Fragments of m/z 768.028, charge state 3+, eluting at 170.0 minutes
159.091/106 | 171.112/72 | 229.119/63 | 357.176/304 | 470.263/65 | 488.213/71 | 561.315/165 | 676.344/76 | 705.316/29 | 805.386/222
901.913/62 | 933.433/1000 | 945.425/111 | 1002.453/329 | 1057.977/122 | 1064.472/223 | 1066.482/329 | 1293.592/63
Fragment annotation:
561.315: y5+
676.344: y6+
805.386: y7+
933.433: y8+
901.913: y14++
945.425: y15++
1002.453: y16++
1066.482: y17++
171.112: b2+
1064.472: b18++
1057.977: y17-NH3++
159.091: imm(W)
Putative peptide: AVQNSWRPDEWQEDAALMR (99%)
Elemental formula: C99H148N30O32S
Share of listed intensity explained: 83%
Cleavages seen: 9 of 18
Species: Pseudomonas putida
Precursor neutral mass: 2301.062 Da
Residues whose order the peaks leave open: A1-V2, W6-W11, A15-M18

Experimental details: organism=Pseudomonas putida KT2440. Experimental condition: strain: PaW85 (KT2440 isogenic); material: whole cells; genotype: rluA deletion; medium: M9 glucose + casamino acids; time: mid-log phase. enzyme=trypsin. The mass spectrometer used for acquisition was LTQ Orbitrap XL.